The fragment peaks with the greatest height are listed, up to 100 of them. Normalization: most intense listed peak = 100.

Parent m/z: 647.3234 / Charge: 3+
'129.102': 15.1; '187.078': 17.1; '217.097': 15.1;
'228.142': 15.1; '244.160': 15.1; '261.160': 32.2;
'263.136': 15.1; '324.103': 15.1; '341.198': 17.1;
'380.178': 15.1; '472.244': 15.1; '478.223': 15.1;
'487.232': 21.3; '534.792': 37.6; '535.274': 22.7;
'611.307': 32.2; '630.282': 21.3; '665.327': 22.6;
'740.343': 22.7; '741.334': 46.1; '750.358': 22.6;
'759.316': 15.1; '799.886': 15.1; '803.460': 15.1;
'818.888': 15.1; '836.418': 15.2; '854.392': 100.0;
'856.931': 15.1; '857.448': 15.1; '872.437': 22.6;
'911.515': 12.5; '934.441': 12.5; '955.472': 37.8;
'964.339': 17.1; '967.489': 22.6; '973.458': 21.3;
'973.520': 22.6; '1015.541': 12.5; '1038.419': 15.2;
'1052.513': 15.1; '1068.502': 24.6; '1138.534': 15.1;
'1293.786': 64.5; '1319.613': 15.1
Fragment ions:
m/z 611.307: y5
m/z 740.343: y6
m/z 854.392: y7
m/z 967.489: y8
m/z 1068.502: y9
m/z 759.316: b7
m/z 380.178: b7^2
m/z 872.437: b8
m/z 973.458: b9
m/z 487.232: b9^2
m/z 665.327: b12^2
m/z 836.418: y7-H2O
m/z 741.334: b7-H2O
m/z 955.472: b9-H2O
m/z 478.223: b9-H2O^2
m/z 534.792: b10-H2O^2
m/z 535.274: b10-NH3^2
Candidate: KANSC(cam)PTLTINEYSSVR
Estimated confidence: fairly high, 90%
PTMs: carbamidomethylation on C5 | Elemental formula: C81H134N24O29S | Error: +0.7 ppm | Share of listed intensity explained: 50% | Bonds covered: 6 of 16 | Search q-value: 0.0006 | Residues whose order the peaks leave open: K1-T7, Y13-R17

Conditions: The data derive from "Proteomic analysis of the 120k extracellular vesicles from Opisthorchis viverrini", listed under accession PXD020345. This one is from Opisthorchis viverrini. The sample: material: 120k extracellular vesicles from adult worm excretory/secretory products; medium: RPMI 1640 with 1% glucose; extract: intravesicular cargo proteins (sonication release); fraction: gel slice 4. Enzyme: trypsin. The data come from TripleTOF 6600.